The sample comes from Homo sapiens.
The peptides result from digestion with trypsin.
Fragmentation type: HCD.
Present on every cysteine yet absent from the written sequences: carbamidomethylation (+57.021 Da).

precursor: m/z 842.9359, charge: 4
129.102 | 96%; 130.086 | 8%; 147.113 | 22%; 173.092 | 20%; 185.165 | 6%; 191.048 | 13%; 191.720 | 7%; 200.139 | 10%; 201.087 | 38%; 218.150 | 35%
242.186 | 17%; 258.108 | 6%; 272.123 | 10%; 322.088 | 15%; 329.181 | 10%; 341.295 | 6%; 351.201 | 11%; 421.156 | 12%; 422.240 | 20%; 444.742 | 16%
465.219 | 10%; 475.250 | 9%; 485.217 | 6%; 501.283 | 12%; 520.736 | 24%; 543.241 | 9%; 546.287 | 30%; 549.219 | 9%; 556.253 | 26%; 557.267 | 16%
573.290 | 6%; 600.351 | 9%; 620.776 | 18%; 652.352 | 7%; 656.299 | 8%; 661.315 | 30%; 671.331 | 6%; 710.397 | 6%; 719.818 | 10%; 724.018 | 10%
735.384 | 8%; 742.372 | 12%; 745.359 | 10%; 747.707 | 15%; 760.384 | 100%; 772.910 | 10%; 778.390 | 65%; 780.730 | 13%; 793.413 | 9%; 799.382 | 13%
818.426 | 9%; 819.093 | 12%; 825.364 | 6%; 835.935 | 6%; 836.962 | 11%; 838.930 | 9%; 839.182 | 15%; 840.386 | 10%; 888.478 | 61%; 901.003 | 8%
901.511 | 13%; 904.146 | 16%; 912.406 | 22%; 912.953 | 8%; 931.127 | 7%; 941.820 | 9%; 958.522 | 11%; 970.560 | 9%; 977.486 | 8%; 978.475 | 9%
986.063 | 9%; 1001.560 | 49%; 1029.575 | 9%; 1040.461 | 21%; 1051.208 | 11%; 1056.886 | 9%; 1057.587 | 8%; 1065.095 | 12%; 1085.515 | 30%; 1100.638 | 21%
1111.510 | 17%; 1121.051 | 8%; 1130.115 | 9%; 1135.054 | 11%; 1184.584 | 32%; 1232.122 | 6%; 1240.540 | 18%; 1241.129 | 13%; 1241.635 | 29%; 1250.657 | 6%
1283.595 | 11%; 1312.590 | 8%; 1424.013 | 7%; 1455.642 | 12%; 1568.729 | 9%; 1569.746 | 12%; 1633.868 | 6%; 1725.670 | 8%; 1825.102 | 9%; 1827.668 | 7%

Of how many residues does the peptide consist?
It has 31 residues.

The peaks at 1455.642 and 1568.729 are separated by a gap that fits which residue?
Spacing 113.087 -> leucine or isoleucine (L/I), residue mass 113.084.

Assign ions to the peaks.
129.102 y(1)-H2O; 130.086 y(1)-NH3; 147.113 y(1); 173.092 a(2); 200.139 y(2)-H2O; 201.087 b(2); 218.150 y(2); 242.186 int(LK); 258.108 int(EQ); 272.123 b(3); 329.181 y(3)-H2O; 444.742 y(8)²⁺; 475.250 y(4); 501.283 y(9)²⁺; 520.736 b(9)²⁺; 546.287 y(5); 556.253 b(10)²⁺; 557.267 b(5); 600.351 y(11)²⁺; 620.776 b(11)²⁺; 656.299 b(12)²⁺; 661.315 y(6); 710.397 y(20)³⁺; 724.018 b(20)³⁺; 742.372 y(7)-H2O; 760.384 y(7); 772.910 y(14)²⁺; 836.962 y(15)²⁺; 840.386 b(16)-NH3²⁺; 888.478 y(8); 901.003 y(16)²⁺; 901.511 y(16)²⁺ isotope; 912.406 b(8); 912.953 b(17)²⁺; 941.820 b(26)³⁺; 977.486 b(18)²⁺; 986.063 y(18)²⁺; 1001.560 y(9); 1029.575 y(19)²⁺; 1040.461 b(9); 1051.208 b(29)³⁺; 1056.886 y(29)³⁺; 1065.095 y(20)²⁺; 1085.515 b(20)²⁺; 1100.638 y(10); 1111.510 b(10); 1135.054 b(21)²⁺; 1184.584 b(22)²⁺; 1232.122 b(23)-H2O²⁺; 1240.540 b(11); 1241.129 b(23)²⁺; 1241.635 b(23)²⁺ isotope; 1455.642 b(14); 1568.729 b(15); 1569.746 b(15) isotope

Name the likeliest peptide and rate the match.
AEAERPEEQAEASGLKKETDVVLKVDAQEAK
P(correct): 99%

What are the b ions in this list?
b2, b3, b5, b8, b9, b10, b11, b12, b14, b15, b17, b18, b20, b21, b22, b23, b26 and b29.